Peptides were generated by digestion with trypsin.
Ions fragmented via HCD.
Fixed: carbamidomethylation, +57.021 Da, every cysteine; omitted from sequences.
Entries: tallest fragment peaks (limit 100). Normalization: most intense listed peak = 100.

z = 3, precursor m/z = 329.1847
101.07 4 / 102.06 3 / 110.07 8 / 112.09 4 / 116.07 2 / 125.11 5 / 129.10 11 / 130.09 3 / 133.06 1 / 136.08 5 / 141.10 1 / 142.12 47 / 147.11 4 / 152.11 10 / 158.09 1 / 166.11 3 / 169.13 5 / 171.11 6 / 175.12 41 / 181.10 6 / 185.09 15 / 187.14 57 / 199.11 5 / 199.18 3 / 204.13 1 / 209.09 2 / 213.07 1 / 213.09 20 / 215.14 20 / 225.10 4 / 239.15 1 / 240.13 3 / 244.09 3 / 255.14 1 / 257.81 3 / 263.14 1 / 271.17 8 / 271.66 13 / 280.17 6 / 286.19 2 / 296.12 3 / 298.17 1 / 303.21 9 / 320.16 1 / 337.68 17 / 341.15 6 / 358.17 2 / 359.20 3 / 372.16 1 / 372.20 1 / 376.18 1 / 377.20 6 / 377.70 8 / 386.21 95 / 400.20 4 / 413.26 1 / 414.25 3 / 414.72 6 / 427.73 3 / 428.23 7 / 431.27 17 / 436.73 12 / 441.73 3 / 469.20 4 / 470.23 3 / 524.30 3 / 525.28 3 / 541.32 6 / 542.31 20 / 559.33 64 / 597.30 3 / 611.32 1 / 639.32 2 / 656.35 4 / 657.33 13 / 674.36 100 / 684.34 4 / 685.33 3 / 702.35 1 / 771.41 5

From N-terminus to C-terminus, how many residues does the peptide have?
Length: 8 residues.

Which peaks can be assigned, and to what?
* 101.07 = Q immonium
* 112.09 = R-NH3 immonium
* 158.09 = y1-NH3
* 171.11 = internal TP-CO
* 175.12 = y1
* 181.10 = internal TP-H2O
* 185.09 = internal PD-CO
* 187.14 = a2
* 199.11 = internal TP
* 213.09 = internal PD
* 215.14 = b2
* 244.09 = internal DQ
* 257.81 = y6+++
* 271.66 = y4-NH3++
* 280.17 = y4++
* 286.19 = y2-NH3
* 303.21 = y2
* 337.68 = y5++
* 341.15 = internal PDQ
* 377.20 = y6-H2O++
* 377.70 = y6-NH3++
* 386.21 = y6++
* 413.26 = y3-H2O
* 414.25 = y3-NH3
* 427.73 = y7-H2O++
* 431.27 = y3
* 436.73 = y7++
* 469.20 = internal PDQQ
* 541.32 = y4-H2O
* 542.31 = y4-NH3
* 559.33 = y4
* 597.30 = internal PDQQK
* 656.35 = y5-H2O
* 657.33 = y5-NH3
* 674.36 = y5
* 771.41 = y6

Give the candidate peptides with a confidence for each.
ITPDQQKR
P(correct): 0.99
Alternatives: -